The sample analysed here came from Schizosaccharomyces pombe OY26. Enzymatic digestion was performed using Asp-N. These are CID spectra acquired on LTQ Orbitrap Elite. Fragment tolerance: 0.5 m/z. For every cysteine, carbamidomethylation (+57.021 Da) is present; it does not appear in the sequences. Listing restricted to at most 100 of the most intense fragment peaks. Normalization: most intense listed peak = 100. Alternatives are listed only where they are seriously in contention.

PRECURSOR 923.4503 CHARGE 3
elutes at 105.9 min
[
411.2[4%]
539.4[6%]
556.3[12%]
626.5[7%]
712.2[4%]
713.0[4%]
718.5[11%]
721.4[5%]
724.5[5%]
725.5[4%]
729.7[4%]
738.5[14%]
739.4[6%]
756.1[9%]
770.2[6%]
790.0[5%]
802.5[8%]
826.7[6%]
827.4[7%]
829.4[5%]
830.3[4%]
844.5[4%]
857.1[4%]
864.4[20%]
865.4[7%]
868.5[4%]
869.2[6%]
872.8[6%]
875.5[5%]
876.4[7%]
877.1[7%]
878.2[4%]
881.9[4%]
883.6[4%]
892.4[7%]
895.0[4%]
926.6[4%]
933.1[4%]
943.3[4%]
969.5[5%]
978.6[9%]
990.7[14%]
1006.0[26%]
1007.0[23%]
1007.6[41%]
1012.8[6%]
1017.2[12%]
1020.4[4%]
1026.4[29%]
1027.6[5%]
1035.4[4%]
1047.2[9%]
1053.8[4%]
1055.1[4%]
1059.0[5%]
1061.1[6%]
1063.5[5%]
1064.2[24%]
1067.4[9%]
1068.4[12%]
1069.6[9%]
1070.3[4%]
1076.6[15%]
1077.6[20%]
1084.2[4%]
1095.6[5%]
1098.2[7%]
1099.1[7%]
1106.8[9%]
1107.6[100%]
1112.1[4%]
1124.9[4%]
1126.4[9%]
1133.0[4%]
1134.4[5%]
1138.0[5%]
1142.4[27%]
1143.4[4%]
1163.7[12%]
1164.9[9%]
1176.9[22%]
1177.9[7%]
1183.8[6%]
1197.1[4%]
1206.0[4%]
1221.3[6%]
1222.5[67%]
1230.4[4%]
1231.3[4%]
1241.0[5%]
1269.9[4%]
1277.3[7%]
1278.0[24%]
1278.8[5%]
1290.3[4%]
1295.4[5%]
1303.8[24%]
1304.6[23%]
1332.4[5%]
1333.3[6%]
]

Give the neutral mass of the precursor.
From (m/z − 1.00728) × 3 we get 2767.329 Da.

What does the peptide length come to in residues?
It has 27 residues.

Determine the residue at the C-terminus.
Glycine, G.

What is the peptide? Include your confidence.
DVNNLSLGIDAAKRAGGVVEATMCYSG
Chance of being right: 0.99
Could also be: none

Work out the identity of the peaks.
mz,ion
1230.4,y12
864.4,y17^2
978.6,y19^2
1163.7,y23^2
1278.0,y25^2
556.3,b5
990.7,b20^2
1026.4,b21^2
1076.6,b22^2
1142.4,b23^2
1222.5,b24^2
1303.8,b25^2
1067.4,b22-18^2
738.5,y22^3 or b7-18
1017.2,y9 or b21-18^2
1231.3,y12 isotope

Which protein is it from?
Pyruvate carboxylase (pyr1, Q9UUE1), residues 689 to 715.